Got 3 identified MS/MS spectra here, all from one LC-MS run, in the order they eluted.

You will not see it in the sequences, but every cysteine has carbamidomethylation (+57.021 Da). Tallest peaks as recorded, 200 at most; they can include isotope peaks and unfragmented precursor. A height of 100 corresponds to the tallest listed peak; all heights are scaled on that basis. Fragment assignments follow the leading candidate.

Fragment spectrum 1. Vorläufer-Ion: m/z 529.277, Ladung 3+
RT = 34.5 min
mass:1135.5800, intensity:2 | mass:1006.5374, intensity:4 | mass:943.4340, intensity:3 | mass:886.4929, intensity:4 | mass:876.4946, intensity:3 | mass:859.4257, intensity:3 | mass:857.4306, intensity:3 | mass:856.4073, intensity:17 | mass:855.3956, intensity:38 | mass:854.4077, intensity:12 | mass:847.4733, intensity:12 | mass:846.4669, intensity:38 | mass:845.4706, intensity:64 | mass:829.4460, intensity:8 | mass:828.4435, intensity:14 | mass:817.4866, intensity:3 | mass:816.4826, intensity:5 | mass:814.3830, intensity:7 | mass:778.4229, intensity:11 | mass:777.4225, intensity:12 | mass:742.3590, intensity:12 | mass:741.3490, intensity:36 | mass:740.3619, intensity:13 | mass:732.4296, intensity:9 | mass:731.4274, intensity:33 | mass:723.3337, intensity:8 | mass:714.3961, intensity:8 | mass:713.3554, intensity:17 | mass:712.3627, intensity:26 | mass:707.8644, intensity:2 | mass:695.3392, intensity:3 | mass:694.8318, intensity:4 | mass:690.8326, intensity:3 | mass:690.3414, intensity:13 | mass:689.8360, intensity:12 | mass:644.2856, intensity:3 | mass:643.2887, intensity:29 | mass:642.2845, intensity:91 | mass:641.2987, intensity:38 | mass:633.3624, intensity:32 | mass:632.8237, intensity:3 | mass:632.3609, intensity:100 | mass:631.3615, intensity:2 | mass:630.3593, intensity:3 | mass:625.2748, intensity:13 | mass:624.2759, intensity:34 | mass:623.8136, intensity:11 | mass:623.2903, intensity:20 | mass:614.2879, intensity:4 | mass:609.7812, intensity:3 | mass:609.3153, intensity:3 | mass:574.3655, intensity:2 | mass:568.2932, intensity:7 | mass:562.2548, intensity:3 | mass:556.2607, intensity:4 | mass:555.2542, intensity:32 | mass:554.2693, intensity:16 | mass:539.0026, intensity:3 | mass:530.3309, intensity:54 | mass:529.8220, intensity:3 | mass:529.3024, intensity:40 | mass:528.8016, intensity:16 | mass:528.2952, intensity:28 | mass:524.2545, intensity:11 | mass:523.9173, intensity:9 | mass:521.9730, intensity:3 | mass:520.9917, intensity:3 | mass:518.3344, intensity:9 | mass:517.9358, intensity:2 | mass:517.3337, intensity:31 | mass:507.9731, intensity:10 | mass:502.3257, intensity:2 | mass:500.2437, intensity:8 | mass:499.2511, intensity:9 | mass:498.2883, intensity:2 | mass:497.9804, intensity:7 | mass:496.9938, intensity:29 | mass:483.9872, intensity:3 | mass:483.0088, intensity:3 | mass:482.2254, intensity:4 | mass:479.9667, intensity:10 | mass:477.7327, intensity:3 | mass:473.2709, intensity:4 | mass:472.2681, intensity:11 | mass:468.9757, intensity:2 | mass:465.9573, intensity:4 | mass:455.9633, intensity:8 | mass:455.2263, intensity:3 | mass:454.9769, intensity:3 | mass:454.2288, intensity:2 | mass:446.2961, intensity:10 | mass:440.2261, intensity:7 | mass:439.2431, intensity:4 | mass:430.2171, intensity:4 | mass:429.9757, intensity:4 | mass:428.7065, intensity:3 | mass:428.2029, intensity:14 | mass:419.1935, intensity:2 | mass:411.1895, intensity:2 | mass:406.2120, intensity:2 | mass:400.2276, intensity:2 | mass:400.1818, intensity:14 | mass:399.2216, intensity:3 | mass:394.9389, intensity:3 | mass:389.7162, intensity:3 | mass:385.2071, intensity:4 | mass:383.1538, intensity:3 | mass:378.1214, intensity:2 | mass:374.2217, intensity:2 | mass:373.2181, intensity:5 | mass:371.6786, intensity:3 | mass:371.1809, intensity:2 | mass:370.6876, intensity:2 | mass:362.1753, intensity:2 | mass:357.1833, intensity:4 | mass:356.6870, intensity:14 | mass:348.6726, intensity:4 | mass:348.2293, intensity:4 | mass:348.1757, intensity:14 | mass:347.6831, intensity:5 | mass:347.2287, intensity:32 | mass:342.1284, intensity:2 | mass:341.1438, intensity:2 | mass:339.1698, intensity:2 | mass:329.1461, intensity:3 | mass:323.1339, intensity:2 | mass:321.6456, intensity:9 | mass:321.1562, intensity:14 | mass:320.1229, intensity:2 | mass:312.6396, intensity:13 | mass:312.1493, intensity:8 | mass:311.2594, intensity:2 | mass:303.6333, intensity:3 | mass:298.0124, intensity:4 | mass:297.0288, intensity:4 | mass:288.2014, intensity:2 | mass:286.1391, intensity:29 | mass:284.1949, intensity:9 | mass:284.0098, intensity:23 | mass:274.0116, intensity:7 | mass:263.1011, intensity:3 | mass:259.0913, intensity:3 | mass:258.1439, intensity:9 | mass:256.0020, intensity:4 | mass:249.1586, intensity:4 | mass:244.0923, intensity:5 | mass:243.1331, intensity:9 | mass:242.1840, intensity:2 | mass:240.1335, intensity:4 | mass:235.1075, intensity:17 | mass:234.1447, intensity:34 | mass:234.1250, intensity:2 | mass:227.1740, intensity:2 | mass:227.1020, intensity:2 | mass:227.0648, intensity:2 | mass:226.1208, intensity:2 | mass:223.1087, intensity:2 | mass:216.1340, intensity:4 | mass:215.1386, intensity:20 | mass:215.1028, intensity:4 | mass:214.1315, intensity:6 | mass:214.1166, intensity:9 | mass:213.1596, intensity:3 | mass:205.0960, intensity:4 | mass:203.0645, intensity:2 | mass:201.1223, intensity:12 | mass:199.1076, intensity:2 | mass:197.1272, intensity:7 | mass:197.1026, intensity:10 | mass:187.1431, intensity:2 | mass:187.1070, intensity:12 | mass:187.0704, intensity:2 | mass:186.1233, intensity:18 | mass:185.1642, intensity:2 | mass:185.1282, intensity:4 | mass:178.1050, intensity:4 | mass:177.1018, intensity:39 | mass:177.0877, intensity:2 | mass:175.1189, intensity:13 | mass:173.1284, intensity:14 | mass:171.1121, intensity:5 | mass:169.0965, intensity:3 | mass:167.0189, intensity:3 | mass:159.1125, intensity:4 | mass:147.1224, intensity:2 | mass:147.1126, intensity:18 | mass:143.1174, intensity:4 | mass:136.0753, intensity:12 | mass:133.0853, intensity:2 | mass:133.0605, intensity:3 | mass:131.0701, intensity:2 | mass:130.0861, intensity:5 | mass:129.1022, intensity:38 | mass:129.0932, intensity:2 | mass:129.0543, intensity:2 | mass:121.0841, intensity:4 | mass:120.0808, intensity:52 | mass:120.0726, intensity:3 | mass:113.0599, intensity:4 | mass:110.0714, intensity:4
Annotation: y1 +K (147.1126), y2 +S (234.1447), y3 +I (347.2287), y4 +V (446.2961), y5 +A (517.3337), y6 +D (632.3609), y7 +V (731.4274), y8 +N (845.4706), b2 +GR (214.1315), b4 +PQ[Deamidated] (440.2261), b5 +D (555.2542), b6 +S (642.2845), b6²⁺ (321.6456), b7 +V (741.3490), b7²⁺ (371.1809), b8 +N (855.3956), b8²⁺ (428.2029), b9²⁺ +V (477.7327), y1-H2O (129.1022), y1-NH3 (130.0861), y2-H2O (216.1340), y4-NH3²⁺ (215.1386), y7-NH3 (714.3961), y8-NH3 (828.4435), b2-NH3 (197.1026), b6-H2O (624.2759), b6-H2O²⁺ (312.6396), b7-H2O (723.3337), b7-H2O²⁺ (362.1753), b8-H2O²⁺ (419.1935), b11-NH3²⁺ (562.2548), a6 (614.2879), a7 (713.3554), internal-AV-CO (143.1174), internal-SV-CO (159.1125), internal-SV-H2O (169.0965), internal-AV (171.1121), internal-IS-CO (173.1284), internal-VI-CO (185.1642), internal-VN-CO (186.1233), internal-DA (187.0704), internal-SV (187.1070), internal-PQ[Deamidated]-CO (199.1076), internal-IS (201.1223), internal-DS (203.0645), internal-VI (213.1596), internal-VN (214.1166), internal-VD (215.1028), internal-PQ[Deamidated] (227.1020), internal-AVI (284.1949), internal-VDA (286.1391), internal-NVD (329.1461), internal-PQ[Deamidated]D (342.1284), internal-VDAV (385.2071), internal-DAVI (399.2216), internal-NVDA (400.1818), y3 M+1 (348.2293), b8²⁺ M+1 (428.7065), y5 M+1 (518.3344), b5 M+1 (556.2607), b6-H2O M+1 (625.2748), y6 M+1 (633.3624), b6 M+1 (643.2887), y7 M+1 (732.4296), b7 M+1 (742.3590), y8-NH3 M+1 (829.4460), y8 M+1 (846.4669), y8 M+2 (847.4733)
Candidate: GRPQ[Deamidated]DSVNVDAVISK
Probability: 99%

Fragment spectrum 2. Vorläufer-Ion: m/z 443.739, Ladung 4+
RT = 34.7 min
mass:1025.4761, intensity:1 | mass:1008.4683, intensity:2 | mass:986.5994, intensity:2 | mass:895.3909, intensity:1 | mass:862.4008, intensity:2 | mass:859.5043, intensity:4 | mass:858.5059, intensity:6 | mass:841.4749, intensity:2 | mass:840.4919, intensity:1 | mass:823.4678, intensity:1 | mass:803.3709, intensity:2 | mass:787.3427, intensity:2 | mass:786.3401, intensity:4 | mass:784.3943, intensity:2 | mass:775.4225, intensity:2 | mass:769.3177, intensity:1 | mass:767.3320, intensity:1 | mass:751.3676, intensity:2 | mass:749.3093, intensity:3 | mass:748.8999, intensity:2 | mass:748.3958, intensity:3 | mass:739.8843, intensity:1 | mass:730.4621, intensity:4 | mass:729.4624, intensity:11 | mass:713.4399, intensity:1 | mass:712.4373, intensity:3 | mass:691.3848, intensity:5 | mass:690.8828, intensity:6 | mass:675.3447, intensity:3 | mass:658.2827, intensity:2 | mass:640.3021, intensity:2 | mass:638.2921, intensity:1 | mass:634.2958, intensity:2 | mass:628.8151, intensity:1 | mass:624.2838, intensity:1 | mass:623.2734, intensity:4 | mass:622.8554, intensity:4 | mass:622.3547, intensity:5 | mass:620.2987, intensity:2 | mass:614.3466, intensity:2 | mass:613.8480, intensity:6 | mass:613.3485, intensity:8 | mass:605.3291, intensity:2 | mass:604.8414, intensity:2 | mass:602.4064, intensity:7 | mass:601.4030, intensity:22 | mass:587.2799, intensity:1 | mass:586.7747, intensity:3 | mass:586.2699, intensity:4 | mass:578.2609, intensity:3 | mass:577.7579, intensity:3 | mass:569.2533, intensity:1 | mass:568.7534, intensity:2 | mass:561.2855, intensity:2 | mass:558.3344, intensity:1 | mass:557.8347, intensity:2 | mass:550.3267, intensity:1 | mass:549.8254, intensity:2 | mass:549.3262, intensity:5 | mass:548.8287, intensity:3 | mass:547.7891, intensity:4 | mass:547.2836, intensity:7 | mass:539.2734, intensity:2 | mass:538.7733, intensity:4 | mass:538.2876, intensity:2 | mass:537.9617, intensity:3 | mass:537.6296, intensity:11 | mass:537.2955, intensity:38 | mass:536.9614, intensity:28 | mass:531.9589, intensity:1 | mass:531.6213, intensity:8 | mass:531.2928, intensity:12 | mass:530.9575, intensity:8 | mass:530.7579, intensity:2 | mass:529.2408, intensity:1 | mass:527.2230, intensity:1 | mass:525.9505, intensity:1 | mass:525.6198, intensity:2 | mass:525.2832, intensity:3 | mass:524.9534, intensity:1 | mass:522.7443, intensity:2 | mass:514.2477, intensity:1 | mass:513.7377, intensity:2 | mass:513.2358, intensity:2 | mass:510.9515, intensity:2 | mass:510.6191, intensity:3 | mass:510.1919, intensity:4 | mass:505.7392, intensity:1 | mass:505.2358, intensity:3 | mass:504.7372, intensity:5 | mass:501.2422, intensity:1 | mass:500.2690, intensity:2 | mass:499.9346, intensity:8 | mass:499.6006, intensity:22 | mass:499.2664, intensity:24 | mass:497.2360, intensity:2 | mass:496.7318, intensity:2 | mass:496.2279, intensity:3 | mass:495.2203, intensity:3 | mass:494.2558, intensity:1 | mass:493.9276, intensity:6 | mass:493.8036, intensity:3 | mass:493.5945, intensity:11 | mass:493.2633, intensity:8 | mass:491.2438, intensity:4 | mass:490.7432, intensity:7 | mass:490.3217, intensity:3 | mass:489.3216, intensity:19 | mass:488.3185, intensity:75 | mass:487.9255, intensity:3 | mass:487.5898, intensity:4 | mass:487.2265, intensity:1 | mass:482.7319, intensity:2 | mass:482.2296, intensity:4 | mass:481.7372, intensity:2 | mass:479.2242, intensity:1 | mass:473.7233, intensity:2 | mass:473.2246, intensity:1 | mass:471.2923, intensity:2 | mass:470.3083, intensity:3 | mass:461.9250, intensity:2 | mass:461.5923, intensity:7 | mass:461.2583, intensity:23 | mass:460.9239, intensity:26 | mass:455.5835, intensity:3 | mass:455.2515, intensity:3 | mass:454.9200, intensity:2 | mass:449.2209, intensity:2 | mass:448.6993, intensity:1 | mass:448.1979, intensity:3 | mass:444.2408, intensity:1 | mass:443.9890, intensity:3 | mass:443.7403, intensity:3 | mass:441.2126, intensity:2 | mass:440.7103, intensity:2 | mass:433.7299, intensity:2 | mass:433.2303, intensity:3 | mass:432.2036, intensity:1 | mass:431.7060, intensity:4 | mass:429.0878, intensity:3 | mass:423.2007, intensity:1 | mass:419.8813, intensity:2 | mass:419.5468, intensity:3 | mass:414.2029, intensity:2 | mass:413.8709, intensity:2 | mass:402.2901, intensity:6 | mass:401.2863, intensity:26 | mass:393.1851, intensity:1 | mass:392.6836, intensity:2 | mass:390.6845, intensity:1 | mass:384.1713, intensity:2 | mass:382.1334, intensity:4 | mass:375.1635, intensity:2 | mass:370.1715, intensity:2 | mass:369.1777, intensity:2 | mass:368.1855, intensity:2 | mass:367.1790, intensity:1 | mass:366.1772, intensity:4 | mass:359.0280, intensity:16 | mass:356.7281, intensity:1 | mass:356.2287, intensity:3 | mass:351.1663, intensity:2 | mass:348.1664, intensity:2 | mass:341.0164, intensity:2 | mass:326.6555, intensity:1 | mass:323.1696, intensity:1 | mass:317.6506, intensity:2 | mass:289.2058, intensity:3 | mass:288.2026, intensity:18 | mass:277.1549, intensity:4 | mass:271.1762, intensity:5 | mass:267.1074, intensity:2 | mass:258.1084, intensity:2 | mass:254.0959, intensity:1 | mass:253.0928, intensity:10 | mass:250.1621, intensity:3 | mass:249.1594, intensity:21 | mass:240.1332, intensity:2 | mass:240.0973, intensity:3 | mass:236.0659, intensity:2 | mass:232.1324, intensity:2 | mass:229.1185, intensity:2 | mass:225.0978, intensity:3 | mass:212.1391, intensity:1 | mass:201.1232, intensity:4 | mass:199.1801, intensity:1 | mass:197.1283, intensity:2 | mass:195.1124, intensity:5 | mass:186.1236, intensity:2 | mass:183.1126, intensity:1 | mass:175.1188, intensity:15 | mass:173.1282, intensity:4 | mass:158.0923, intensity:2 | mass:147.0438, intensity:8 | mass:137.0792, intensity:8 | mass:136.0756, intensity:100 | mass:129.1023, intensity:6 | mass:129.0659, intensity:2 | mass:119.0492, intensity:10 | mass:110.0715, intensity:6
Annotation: y1 +R (175.1188), y2 +L (288.2026), y3 +L (401.2863), y4 +S (488.3185), y5 +I (601.4030), y6 +Q (729.4624), y7 +E (858.5059), y8 +K (986.5994), y8²⁺ (493.8036), y9²⁺ +Q (557.8347), y10²⁺ +E (622.3547), y11²⁺ +H (690.8828), y11³⁺ (460.9239), y12²⁺ +D (748.3958), y12³⁺ (499.2664), y13³⁺ +L (536.9614), b2 +YL (277.1549), b4 +DH (529.2408), b5 +E (658.2827), b6 +Q (786.3401), b9²⁺ +KEQ (586.2699), y1-NH3 (158.0923), y2-NH3 (271.1762), y4-H2O (470.3083), y4-NH3 (471.2923), y6-NH3 (712.4373), y6-H2O²⁺ (356.2287), y7-H2O (840.4919), y7-NH3 (841.4749), y9-H2O²⁺ (548.8287), y10-H2O²⁺ (613.3485), y12-NH3²⁺ (739.8843), b6-NH3 (769.3177), b8-H2O (1025.4761), b8-H2O²⁺ (513.2358), b9-NH3²⁺ (577.7579), b10-NH3²⁺ (634.2958), a2 (249.1594), a4 (501.2422), parent⁴⁺ (443.7403), internal-IS-CO (173.1282), internal-IS-H2O (183.1126), internal-IS (201.1232), internal-DH-CO (225.0978), internal-LD (229.1185), internal-EQ-H2O (240.0973), internal-DH (253.0928), internal-EQ (258.1084), internal-HE (267.1074), internal-LDH (366.1772), internal-DHE (382.1334), internal-LDHE (495.2203), internal-DHEQ (510.1919), immonium H (110.0715), immonium Y (136.0756), immonium Y M+1 (137.0792), a2 M+1 (250.1621), internal-DH M+1 (254.0959), y2 M+1 (289.2058), y6-H2O²⁺ M+1 (356.7281), internal-LDH M+1 (367.1790), y3 M+1 (402.2901), parent⁴⁺ M+1 (443.9890), parent⁴⁺ M+2 (444.2408), y11³⁺ M+1 (461.2583), y11³⁺ M+2 (461.5923), y11³⁺ M+3 (461.9250), y4 M+1 (489.3216), y4 M+2 (490.3217), y12³⁺ M+1 (499.6006), y12³⁺ M+2 (499.9346), y12³⁺ M+3 (500.2690), b8-H2O²⁺ M+1 (513.7377), y13³⁺ M+1 (537.2955), y13³⁺ M+2 (537.6296), y13³⁺ M+3 (537.9617), y9²⁺ M+1 (558.3344), b9-NH3²⁺ M+1 (578.2609), b9²⁺ M+1 (586.7747), b9²⁺ M+2 (587.2799), y5 M+1 (602.4064), y10-H2O²⁺ M+1 (613.8480), y10-H2O²⁺ M+2 (614.3466), y10²⁺ M+1 (622.8554), y11²⁺ M+1 (691.3848), y6-NH3 M+1 (713.4399), y6 M+1 (730.4621), y12²⁺ M+1 (748.8999), b6 M+1 (787.3427), y7 M+1 (859.5043)
Candidate: YLDHEQKEQISLLR
Probability: 99%

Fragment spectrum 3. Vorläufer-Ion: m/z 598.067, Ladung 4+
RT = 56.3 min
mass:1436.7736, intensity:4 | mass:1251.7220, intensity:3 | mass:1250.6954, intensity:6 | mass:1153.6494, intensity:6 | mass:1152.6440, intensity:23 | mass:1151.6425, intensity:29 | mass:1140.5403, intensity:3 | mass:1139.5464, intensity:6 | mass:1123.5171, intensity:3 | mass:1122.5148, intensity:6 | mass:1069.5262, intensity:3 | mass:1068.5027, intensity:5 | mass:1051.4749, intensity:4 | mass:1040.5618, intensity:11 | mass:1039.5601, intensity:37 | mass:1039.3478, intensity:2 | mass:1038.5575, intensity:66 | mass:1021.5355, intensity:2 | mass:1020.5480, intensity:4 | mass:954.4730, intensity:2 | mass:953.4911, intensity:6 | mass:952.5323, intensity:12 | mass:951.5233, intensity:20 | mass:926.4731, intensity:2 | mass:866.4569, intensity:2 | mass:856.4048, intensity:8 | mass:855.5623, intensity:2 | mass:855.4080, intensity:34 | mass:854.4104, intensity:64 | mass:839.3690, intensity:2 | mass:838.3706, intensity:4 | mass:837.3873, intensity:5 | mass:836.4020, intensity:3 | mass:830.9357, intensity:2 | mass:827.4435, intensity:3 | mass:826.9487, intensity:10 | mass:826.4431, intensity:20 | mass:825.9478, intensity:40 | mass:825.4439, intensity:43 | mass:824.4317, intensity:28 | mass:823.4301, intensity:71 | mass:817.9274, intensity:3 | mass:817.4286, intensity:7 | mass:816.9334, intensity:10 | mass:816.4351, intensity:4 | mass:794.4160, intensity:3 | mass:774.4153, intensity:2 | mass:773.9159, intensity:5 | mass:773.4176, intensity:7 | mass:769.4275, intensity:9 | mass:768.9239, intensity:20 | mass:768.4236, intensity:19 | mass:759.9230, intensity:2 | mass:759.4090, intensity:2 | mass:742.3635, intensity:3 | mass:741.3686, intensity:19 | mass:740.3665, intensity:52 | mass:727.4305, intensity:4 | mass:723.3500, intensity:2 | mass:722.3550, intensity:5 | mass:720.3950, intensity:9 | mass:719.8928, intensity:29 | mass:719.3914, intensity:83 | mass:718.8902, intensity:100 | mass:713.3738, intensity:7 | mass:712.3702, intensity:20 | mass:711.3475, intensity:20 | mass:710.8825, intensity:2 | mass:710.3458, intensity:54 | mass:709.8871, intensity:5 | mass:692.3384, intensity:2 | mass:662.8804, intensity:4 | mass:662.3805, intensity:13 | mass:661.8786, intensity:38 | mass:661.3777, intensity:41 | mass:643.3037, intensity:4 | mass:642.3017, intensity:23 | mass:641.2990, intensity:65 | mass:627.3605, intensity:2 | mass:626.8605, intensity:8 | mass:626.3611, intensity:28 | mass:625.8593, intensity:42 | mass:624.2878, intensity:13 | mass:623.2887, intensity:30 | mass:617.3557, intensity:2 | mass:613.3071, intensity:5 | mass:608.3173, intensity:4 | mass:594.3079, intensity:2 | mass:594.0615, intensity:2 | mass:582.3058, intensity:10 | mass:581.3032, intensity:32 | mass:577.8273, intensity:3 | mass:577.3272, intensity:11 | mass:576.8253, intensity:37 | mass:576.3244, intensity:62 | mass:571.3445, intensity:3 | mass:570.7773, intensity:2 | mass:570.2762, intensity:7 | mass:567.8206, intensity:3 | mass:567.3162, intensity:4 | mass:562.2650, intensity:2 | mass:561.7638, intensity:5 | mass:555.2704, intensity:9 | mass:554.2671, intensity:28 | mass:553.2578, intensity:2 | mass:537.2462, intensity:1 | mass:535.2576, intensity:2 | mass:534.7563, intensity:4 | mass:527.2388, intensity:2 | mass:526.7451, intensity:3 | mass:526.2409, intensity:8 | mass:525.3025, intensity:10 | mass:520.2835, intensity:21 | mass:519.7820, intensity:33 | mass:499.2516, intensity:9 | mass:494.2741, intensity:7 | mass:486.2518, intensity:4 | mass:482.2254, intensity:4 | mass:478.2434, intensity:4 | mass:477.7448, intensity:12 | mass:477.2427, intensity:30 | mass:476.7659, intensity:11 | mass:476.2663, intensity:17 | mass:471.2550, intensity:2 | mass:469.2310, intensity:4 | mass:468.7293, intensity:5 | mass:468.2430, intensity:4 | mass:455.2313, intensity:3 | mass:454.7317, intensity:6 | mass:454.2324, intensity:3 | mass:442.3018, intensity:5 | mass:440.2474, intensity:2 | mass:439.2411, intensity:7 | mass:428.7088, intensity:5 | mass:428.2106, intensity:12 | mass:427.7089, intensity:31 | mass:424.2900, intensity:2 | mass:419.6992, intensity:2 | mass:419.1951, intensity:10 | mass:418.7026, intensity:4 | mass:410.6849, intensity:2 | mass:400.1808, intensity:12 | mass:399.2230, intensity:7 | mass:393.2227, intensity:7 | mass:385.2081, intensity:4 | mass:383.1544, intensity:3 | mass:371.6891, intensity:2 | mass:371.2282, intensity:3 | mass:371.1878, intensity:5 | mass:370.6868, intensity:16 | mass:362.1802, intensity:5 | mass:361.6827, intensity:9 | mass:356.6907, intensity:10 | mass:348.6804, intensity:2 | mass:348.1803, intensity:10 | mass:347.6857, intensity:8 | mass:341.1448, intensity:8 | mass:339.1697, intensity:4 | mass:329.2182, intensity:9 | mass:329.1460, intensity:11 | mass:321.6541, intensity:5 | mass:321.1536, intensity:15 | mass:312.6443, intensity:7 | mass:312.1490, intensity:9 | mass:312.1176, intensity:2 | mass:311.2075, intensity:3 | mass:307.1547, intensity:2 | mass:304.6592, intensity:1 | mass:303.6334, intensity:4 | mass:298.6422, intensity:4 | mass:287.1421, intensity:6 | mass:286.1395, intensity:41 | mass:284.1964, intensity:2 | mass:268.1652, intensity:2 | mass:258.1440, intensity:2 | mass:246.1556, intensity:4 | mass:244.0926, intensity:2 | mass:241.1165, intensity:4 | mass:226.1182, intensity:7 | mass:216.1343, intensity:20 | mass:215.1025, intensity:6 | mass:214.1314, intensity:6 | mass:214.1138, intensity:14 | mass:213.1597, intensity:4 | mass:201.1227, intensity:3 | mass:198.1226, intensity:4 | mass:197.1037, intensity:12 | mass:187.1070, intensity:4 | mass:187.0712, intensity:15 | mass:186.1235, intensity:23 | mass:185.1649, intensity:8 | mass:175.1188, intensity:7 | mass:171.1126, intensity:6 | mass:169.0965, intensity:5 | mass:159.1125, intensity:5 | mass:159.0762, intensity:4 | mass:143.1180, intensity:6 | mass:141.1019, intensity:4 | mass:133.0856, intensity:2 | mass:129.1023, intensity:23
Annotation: y1 +R (175.1188), y2 +A (246.1556), y3 +F (393.2227), y4 +T (494.2741), y5 +S (581.3032), y6 +E (710.3458), y7 +I (823.4301), y8 +K (951.5233), y8²⁺ (476.2663), y9 +S (1038.5575), y9²⁺ (519.7820), y10 +I (1151.6425), y10²⁺ (576.3244), y11²⁺ +V (625.8593), y12²⁺ +A (661.3777), y13 +D (1436.7736), y13²⁺ (718.8902), y14²⁺ +V (768.4236), y15²⁺ +N (825.4439), b2 +GR (214.1314), b4 +PQ (439.2411), b5 +D (554.2671), b6 +S (641.2990), b6²⁺ (321.1536), b7 +V (740.3665), b7²⁺ (370.6868), b8 +N (854.4104), b8²⁺ (427.7089), b9²⁺ +V (477.2427), b10 +D (1068.5027), b10²⁺ (534.7563), b11 +A (1139.5464), b11²⁺ (570.2762), y6-H2O (692.3384), y9-H2O (1020.5480), y9-NH3 (1021.5355), y10-H2O²⁺ (567.3162), y13-H2O²⁺ (709.8871), y15-H2O²⁺ (816.4351), y15-NH3²⁺ (816.9334), b2-NH3 (197.1037), b5-NH3 (537.2462), b6-H2O (623.2887), b6-H2O²⁺ (312.1490), b7-H2O (722.3550), b7-H2O²⁺ (361.6827), b8-H2O (836.4020), b8-NH3 (837.3873), b8-H2O²⁺ (418.7026), b8-NH3²⁺ (419.1951), b9-H2O²⁺ (468.2430), b9-NH3²⁺ (468.7293), b10-NH3 (1051.4749), b10-NH3²⁺ (526.2409), b11-NH3 (1122.5148), b11-NH3²⁺ (561.7638), a6 (613.3071), a7 (712.3702), internal-AV-CO (143.1180), internal-DA-CO (159.0762), internal-SV-CO (159.1125), internal-SV-H2O (169.0965), internal-AV (171.1126), internal-VI-CO (185.1649), internal-DA (187.0712), internal-SV (187.1070), internal-PQ-CO (198.1226), internal-IS (201.1227), internal-VI (213.1597), internal-VD (215.1025), internal-SK (216.1343), internal-PQ (226.1182), internal-QD (244.0926), internal-AVI (284.1964), internal-VDA (286.1395), internal-ISK-H2O (311.2075), internal-NVD (329.1460), internal-ISK (329.2182), internal-PQD (341.1448), internal-KIE (371.2282), internal-VDAV (385.2081), internal-DAVI (399.2230), internal-NVDA (400.1808), internal-VNVD (428.2106), internal-ISKI (442.3018), internal-VDA M+1 (287.1421), b6²⁺ M+1 (321.6541), b7²⁺ M+1 (371.1878), b7²⁺ M+2 (371.6891), b8-NH3²⁺ M+1 (419.6992), b4 M+1 (440.2474), b9-NH3²⁺ M+1 (469.2310), y8²⁺ M+1 (476.7659), b9²⁺ M+1 (477.7448), b9²⁺ M+2 (478.2434), y9²⁺ M+1 (520.2835), b10-NH3²⁺ M+1 (526.7451), b10²⁺ M+1 (535.2576), b5 M+1 (555.2704), b11-NH3²⁺ M+1 (562.2650), y10-H2O²⁺ M+1 (567.8206), b11²⁺ M+1 (570.7773), y10²⁺ M+1 (576.8253), y10²⁺ M+2 (577.3272), y10²⁺ M+3 (577.8273), y5 M+1 (582.3058), b6-H2O M+1 (624.2878), y11²⁺ M+1 (626.3611), y11²⁺ M+2 (626.8605), y11²⁺ M+3 (627.3605), b6 M+1 (642.3017), b6 M+2 (643.3037), y12²⁺ M+1 (661.8786), y12²⁺ M+2 (662.3805), y12²⁺ M+3 (662.8804), y6 M+1 (711.3475), a7 M+1 (713.3738), y13²⁺ M+1 (719.3914), y13²⁺ M+2 (719.8928), y13²⁺ M+3 (720.3950), b7 M+1 (741.3686), y14²⁺ M+1 (768.9239), y14²⁺ M+2 (769.4275), y15-NH3²⁺ M+1 (817.4286), y15-NH3²⁺ M+2 (817.9274), y7 M+1 (824.4317), y15²⁺ M+1 (825.9478), y15²⁺ M+2 (826.4431), y15²⁺ M+3 (826.9487), b8 M+1 (855.4080), b8 M+2 (856.4048), y8 M+1 (952.5323), y9 M+1 (1039.5601), y9 M+2 (1040.5618), b11-NH3 M+1 (1123.5171), b11 M+1 (1140.5403), y10 M+1 (1152.6440), y10 M+2 (1153.6494)
Candidate: GRPQDSVNVDAVISKIESTFAR
Probability: 99%

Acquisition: Sample source (organism): Homo sapiens. Enzyme used for proteolysis: trypsin. Ions fragmented via HCD.